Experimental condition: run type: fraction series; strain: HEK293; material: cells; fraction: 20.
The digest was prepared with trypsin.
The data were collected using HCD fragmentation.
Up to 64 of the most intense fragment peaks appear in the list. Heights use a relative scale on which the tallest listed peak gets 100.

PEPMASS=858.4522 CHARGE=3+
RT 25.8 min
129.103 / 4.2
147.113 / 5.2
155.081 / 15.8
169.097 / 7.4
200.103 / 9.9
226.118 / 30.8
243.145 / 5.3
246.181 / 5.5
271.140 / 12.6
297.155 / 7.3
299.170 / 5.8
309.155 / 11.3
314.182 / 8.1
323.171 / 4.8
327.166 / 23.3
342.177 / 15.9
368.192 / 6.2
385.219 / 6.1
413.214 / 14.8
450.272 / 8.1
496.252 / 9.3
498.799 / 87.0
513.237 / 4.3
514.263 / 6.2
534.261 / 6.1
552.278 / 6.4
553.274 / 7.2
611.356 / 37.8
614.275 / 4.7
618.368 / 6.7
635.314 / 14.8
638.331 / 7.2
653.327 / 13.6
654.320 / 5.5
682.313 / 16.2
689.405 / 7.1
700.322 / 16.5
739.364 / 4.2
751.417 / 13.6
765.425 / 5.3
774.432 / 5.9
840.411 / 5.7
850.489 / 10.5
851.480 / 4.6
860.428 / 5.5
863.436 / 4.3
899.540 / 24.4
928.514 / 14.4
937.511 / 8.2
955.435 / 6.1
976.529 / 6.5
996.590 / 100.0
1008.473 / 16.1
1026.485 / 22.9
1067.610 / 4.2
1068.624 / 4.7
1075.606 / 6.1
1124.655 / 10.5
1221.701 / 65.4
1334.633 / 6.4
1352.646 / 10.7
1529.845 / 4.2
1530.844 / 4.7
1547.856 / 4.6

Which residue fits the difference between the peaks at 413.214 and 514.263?
Taking the difference yields 101.049, in agreement with threonine (T), residue mass 101.048.

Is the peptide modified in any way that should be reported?
Yes, modified as follows: deamidation on Q9.

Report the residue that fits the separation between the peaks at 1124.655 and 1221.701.
The gap equals 97.046 and corresponds to proline (P), which has a residue mass of 97.053.

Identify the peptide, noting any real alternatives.
GAAAAATGQ[+0.9840]PGTAPAGTPGAPPLAGMAIVK (99%)

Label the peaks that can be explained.
147.113	y1
246.181	y2
618.368	y6
689.405	y7
899.540	y9
450.272	y9²⁺
996.590	y10
498.799	y10²⁺
1124.655	y12
1221.701	y13
611.356	y13²⁺
1547.856	y17
774.432	y17²⁺
937.511	y21²⁺
200.103	b3
271.140	b4
342.177	b5
413.214	b6
514.263	b7
700.322	b9
1026.485	b13
1352.646	b17
129.103	y1-H2O
1529.845	y17-H2O
1530.844	y17-NH3
765.425	y17-H2O²⁺
851.480	y19-H2O²⁺
928.514	y21-H2O²⁺
496.252	b7-H2O
553.274	b8-H2O
682.313	b9-H2O
1008.473	b13-H2O
1334.633	b17-H2O
243.145	a4
314.182	a5
385.219	a6
155.081	int(PG)
169.097	int(AP)
226.118	int(PAG)
297.155	int(APAG)
323.171	int(PGAP)
327.166	int(PGTA)

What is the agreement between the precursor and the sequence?
Theoretical m/z 858.4513; mass error +1.1 ppm.

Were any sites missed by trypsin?
None.

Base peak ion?
The identity of the m/z 996.590 peak is y10: the last 10 residues (PPLAGMAIVK), charge 1+.